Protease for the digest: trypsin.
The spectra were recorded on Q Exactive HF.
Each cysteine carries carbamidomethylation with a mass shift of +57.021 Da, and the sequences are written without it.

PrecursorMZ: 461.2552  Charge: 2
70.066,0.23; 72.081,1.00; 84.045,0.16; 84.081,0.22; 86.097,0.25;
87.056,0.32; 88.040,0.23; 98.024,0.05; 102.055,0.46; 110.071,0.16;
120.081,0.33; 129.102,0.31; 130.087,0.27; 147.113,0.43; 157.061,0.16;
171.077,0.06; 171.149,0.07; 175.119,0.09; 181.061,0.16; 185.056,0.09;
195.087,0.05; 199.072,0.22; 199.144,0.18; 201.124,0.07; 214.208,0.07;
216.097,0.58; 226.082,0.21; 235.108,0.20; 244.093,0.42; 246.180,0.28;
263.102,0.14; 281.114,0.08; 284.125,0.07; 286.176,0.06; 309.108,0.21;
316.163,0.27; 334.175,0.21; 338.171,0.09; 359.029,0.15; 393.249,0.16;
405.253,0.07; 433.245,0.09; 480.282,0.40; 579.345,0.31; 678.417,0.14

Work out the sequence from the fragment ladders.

The neutral mass of the precursor (m/z 461.2552, 2+) is 920.496 Da.

We read the y series from the C-terminus, starting from water plus a proton (19.018):
y1 147.113: +128.095 = K
y2 246.180: +99.067 = V
y3 393.249: +147.069 = F
y4 480.282: +87.033 = S
y5 579.345: +99.063 = V
y6 678.417: +99.072 = V
What is left from the last y ion to MH+: 243.09 = a mass that would fit D + Q, or E + N, or G + W

These singly charged ions give only part of the sequence: [gap 243.09]VVSFVK.

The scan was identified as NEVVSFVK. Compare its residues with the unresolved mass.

243.09: NE, 243.086 by calculation
Whole peptide: calculated 920.497 Da, measured 920.496.

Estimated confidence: firm
Ion assignments: 147.113 (y1), 246.180 (y2), 393.249 (y3), 480.282 (y4), 579.345 (y5), 678.417 (y6), 244.093 (b2), 129.102 (y1-H2O), 130.087 (y1-NH3), 226.082 (b2-H2O), 87.056 (a1), 216.097 (a2), 171.149 (internal VV-CO), 199.144 (internal VV), 235.108 (internal SF), 286.176 (internal VVS), 316.163 (internal VSF-H2O), 334.175 (internal VSF), 433.245 (internal VVSF), 72.081 (imm. V), 84.045 (imm. E-H2O), 84.081 (imm. K-NH3), 102.055 (imm. E), 120.081 (imm. F)